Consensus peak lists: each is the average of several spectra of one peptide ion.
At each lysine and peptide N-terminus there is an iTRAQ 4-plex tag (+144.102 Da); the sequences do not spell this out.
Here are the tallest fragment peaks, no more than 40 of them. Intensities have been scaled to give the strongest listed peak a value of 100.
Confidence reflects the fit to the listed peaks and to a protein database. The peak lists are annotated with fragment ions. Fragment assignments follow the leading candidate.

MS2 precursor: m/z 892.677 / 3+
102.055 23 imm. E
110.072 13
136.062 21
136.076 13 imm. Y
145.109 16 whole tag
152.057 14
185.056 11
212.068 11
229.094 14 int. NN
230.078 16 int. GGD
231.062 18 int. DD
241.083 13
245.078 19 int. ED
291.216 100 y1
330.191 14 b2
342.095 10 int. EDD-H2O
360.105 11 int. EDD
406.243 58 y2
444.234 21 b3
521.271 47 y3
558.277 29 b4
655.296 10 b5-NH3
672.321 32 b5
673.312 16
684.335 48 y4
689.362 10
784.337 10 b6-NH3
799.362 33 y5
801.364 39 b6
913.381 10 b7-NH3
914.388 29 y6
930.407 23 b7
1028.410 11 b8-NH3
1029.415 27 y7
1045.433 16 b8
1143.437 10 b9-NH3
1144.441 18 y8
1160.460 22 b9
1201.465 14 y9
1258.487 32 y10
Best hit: GQNNNEEDDEEGGDDDDYDDK
Chance of being right: 0.99
Next best: none in contention
Modifications: only the fixed ones; Molecular formula: C98[13C]6H150N28[15N]2O53; Monoisotopic mass: 2675.0106 Da; Explained intensity: 88%; Bond coverage: 18 of 20

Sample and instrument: The origin of the sample is Plasmodium falciparum. MS/MS fragmentation: HCD.